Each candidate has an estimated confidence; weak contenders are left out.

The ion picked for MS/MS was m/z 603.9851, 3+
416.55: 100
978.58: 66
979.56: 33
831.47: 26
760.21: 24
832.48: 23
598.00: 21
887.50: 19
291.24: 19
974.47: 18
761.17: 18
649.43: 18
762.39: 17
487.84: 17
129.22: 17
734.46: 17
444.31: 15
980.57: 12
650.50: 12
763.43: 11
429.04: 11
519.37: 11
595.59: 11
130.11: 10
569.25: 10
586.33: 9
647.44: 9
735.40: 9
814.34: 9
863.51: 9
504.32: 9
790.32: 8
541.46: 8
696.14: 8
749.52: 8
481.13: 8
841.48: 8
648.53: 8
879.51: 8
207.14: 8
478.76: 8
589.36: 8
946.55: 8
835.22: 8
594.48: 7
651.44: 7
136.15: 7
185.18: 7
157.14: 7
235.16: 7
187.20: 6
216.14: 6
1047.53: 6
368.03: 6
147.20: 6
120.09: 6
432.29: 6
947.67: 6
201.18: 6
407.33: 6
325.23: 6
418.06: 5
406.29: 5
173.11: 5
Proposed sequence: EEM[+15.9949]KALNDKFASLIGK (low)
Measured neutral mass: 1808.933 Da
Peak annotations:
147.20  y1
863.51  y8
432.29  y8²⁺
978.58  y9
406.29  b3
416.55  b7²⁺
647.44  b11²⁺
187.20  y2-NH3
594.48  y11-H2O²⁺
814.34  b7-H2O
598.00  parent-H2O³⁺
120.09  immonium F
979.56  y9 M+1

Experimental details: Sample: Homo sapiens. Conditions of this sample: method: HCD, ion trap MS2, MaxQuant peak list partition of pooled runs; content: spectra pooled from all runs. Digestion of the proteins employed trypsin. Fragment masses are of low resolution, good to about 0.5 m/z.